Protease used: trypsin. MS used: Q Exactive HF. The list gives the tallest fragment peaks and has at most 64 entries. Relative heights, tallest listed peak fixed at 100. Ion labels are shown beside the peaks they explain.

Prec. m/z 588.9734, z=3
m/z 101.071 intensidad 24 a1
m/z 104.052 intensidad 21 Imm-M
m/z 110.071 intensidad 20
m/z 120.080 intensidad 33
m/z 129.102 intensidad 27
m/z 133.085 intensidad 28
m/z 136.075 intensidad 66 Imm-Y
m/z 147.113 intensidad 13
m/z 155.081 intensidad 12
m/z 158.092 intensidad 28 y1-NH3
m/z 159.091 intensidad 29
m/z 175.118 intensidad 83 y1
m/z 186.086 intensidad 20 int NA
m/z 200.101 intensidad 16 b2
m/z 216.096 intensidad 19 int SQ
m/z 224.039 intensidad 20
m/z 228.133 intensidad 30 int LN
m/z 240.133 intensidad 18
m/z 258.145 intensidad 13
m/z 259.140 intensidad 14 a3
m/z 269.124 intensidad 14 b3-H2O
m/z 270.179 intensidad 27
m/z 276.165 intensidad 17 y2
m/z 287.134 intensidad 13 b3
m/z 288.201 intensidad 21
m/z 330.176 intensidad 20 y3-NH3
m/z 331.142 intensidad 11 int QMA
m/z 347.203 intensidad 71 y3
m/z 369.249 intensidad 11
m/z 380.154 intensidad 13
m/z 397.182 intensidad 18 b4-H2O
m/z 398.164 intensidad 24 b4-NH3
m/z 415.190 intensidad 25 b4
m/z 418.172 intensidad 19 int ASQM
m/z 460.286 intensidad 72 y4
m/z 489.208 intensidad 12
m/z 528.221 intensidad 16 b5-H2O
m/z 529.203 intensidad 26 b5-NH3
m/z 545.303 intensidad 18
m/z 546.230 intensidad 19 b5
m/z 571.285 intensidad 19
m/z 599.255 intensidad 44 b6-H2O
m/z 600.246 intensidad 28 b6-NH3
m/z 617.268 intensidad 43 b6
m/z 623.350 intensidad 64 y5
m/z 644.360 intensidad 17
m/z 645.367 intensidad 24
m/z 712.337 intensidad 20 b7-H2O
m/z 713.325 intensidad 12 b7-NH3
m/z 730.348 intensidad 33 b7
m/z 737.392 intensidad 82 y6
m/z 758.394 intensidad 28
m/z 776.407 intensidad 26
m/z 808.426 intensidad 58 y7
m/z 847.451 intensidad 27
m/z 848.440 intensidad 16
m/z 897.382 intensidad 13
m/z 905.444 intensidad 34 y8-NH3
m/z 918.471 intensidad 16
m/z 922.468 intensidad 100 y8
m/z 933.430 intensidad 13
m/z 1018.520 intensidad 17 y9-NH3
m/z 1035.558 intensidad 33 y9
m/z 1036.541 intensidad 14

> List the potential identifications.
QASQMAILNANYIATR (99%)

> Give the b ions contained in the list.
b2, b3, b4, b5, b6 and b7.

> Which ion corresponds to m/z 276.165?
m/z 276.165 is assigned as y2, that is, the last 2 residues (TR), charge 1+.

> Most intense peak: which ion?
m/z 922.468 is y8: the last 8 residues (NANYIATR), charge 1+.